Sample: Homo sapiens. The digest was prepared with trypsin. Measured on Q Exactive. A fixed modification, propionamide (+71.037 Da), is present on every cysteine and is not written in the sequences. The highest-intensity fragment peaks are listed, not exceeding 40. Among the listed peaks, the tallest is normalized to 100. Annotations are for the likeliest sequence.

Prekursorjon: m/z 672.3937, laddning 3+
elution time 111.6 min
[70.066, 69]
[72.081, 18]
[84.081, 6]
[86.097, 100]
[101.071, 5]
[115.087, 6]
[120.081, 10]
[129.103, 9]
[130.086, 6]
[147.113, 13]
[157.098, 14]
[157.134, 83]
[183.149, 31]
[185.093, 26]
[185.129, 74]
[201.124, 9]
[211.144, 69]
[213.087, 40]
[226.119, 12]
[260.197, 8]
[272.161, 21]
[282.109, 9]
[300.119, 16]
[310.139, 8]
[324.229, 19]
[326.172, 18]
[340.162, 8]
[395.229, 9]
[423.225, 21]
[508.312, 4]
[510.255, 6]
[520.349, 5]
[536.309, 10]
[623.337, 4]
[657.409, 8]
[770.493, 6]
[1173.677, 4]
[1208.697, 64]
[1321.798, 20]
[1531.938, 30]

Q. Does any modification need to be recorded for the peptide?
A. Nope.

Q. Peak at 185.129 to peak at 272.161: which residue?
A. A gap of 87.032 fits serine (S), residue mass 87.032.

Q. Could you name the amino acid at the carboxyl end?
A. It is lysine (K).

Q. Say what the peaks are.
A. y1 +K 147.113 | y2 +L 260.197 | y4 +FI 520.349 | y5 +H 657.409 | y6 +I 770.493 | y11 1321.798 | y13 +PI 1531.938 | b2 +AL 185.129 | b3 +S 272.161 | y1-H2O 129.103 | y1-NH3 130.086 | a2 157.134 | int(SP-CO) 157.098 | int(PI-CO) 183.149 | int(SP) 185.093 | int(LS) 201.124 | int(PI) 211.144 | int(PD) 213.087 | int(PQ) 226.119 | int(SPD-H2O) 282.109 | int(SPD) 300.119 | int(PDP) 310.139 | int(PII) 324.229 | int(DPI) 326.172 | int(PQN) 340.162 | int(PDPI) 423.225 | int(PDPII) 536.309 | imm. P 70.066 | imm. V 72.081 | imm. K-NH3 84.081 | imm. L/I 86.097 | imm. Q 101.071 | imm. F 120.081

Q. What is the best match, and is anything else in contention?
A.
  ALSPDPIIPQNVIHFILK	almost certain

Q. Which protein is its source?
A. Retrotransposon-like protein 1 (RTL1, A6NKG5), residues 704 to 721.

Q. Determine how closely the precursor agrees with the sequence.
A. By calculation the m/z is 672.3945, which means an error of -1.1 ppm.

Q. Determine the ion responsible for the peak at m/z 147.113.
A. The m/z 147.113 peak is y1, meaning the last residue (K), charge 1+.